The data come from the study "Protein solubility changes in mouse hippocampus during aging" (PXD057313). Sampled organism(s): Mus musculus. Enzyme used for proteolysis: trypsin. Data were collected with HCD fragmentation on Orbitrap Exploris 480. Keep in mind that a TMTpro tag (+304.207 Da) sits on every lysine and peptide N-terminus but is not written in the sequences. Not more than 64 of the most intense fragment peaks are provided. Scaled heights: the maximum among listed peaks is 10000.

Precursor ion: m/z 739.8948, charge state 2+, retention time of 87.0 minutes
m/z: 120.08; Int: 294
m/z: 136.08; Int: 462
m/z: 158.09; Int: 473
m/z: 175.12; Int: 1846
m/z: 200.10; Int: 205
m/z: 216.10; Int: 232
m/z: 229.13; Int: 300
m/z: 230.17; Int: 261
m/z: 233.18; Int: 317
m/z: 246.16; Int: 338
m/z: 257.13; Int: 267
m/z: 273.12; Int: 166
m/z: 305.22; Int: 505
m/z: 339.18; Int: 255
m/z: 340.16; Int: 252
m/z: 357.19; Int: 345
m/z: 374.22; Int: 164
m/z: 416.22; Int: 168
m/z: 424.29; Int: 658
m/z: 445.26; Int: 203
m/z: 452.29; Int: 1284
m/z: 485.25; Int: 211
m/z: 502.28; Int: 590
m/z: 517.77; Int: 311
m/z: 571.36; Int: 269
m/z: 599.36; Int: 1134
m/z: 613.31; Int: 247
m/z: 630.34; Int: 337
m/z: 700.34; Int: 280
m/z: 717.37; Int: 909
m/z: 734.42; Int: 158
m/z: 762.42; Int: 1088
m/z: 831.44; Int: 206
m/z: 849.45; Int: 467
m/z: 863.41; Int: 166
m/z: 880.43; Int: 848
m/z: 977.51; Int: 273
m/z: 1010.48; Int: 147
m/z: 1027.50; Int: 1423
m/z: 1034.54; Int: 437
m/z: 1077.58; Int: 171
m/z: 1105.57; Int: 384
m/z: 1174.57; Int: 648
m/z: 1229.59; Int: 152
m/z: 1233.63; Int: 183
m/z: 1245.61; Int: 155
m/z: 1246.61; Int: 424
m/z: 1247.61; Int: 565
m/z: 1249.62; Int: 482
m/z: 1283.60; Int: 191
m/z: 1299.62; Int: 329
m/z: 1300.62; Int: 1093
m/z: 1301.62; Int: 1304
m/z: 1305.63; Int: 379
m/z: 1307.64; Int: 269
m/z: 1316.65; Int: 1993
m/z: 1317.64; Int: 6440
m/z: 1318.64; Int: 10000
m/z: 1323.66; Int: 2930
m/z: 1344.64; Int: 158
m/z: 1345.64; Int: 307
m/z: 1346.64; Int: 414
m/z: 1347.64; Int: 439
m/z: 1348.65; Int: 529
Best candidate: FFYSQGAQAR (0.99)
Formula: C62[13C]7H100N16[15N]2O18 | Theoretical neutral mass: 1477.7639 Da | Precursor mass error: +7.6 ppm | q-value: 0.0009 | Protein match: Phosphatase and actin regulator 1 (Phactr1, Q2M3X8) | Measured neutral mass: 1477.775 Da | Order not fixed by the main ion series: none
Peak labels: F immonium = 120.08 | Y immonium = 136.08 | y1-NH3 = 158.09 | y1 = 175.12 | y2-NH3 = 229.13 | y2 = 246.16 | internal QGA = 257.13 | internal SQG = 273.12 | intact tag = 305.22 | y3-NH3 = 357.19 | y3 = 374.22 | a1 = 424.29 | y4 = 445.26 | b1 = 452.29 | y5-NH3 = 485.25 | y5 = 502.28 | a2 = 571.36 | b2 = 599.36 | y6-NH3 = 613.31 | y6 = 630.34 | y7-NH3 = 700.34 | y7 = 717.37 | a3 = 734.42 | b3 = 762.42 | b4-H2O = 831.44 | b4 = 849.45 | y8-NH3 = 863.41 | y8 = 880.43 | b5 = 977.51 | y9-NH3 = 1010.48 | y9 = 1027.50 | b6 = 1034.54 | a7 = 1077.58 | b7 = 1105.57 | b8 = 1233.63